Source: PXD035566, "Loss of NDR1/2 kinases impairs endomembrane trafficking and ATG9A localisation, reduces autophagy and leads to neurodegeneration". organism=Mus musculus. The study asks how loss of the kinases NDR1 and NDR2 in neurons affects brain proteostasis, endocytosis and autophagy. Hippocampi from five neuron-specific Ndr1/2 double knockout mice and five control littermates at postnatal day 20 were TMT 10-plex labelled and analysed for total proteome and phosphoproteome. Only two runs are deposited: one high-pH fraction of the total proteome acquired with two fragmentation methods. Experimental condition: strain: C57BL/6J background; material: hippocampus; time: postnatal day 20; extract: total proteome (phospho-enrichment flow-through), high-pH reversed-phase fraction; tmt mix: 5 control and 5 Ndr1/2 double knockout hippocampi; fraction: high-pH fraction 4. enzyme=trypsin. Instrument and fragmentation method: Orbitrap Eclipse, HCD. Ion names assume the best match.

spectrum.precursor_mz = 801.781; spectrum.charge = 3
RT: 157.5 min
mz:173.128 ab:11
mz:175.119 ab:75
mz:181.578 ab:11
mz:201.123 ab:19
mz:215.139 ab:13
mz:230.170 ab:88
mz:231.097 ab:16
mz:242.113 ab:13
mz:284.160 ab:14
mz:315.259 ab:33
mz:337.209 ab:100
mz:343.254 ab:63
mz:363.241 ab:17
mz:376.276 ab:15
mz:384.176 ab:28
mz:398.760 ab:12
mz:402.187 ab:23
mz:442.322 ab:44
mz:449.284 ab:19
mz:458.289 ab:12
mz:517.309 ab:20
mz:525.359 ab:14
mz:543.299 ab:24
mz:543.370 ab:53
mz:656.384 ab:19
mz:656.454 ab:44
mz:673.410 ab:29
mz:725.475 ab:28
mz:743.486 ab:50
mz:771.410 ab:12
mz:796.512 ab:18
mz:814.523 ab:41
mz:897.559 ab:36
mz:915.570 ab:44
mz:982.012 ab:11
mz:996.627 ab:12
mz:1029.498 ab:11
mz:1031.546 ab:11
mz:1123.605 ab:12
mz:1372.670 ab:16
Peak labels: 175.12 y(1) +R, 673.41 y(6), 337.21 y(6)++, 343.25 b(1) +(+229.16)-L, 442.32 b(2) +V, 543.37 b(3) +T, 656.45 b(4) +L, 743.49 b(5) +S, 814.52 b(6) +A, 915.57 b(7) +T, 543.30 y(5)-NH3, 656.38 y(6)-NH3, 771.41 y(7)-NH3, 1029.50 y(9)-NH3, 1372.67 y(12)-NH3, 525.36 b(3)-H2O, 725.48 b(5)-H2O, 796.51 b(6)-H2O, 897.56 b(7)-H2O, 996.63 b(8)-H2O, 315.26 a(1), 173.13 int. VT-CO, 201.12 int. VT, 215.14 int. TL, 231.10 int. TE, 230.17 tag ion
Best hit: (+229.16)-LVTLSATVTELEEDLGTARR
P(correct): 0.90
PTMs: a TMT 6/10/11-plex tag on the N-terminus; Bond coverage: 9 of 19; Measured neutral mass: 2402.321 Da